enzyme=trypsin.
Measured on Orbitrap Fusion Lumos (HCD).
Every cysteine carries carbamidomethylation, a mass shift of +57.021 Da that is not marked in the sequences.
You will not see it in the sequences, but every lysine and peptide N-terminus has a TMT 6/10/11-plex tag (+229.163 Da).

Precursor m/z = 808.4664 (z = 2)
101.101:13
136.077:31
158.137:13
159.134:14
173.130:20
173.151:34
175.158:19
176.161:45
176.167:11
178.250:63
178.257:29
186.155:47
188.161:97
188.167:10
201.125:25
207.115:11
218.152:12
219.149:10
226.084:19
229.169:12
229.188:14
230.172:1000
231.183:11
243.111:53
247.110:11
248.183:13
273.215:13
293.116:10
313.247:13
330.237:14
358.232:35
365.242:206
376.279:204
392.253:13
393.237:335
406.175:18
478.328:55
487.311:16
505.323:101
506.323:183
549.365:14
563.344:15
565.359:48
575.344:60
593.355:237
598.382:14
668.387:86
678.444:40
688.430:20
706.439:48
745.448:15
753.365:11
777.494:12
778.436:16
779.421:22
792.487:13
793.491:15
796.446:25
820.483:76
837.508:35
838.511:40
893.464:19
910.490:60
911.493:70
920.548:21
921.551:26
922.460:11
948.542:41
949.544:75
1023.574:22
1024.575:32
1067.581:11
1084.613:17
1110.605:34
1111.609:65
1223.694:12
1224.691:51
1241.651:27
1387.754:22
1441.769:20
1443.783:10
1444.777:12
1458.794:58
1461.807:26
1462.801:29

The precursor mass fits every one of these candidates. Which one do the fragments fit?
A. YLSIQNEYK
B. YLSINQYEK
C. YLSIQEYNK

YLSINQYEK, listed as B.

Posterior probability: 0.99
Ions assigned: 230.172 whole tag | 393.237 b1 | 593.355 b3 | 365.242 a1 | 376.279 y1 | 506.323 b2 | 505.323 y2 | 668.387 y3 | 820.483 b5 | 1111.609 b7 | 910.490 y5 | 575.344 b3-H2O | 478.328 a2 | 243.111 int. NQ | 565.359 a3 | 706.439 b4 | 948.542 b6 | 678.444 a4 | 1110.605 y7 | 136.077 immonium Y | 796.446 y4 | 201.125 int. LS | 1023.574 y6 | 779.421 y4-NH3 | 920.548 a6 | 688.430 b4-H2O | 173.130 int. LS-CO | 893.464 y5-NH3 | 406.175 int. NQY | 487.311 y2-H2O | 778.436 y4-H2O | 792.487 a5 | 1223.694 y8 | 293.116 int. YE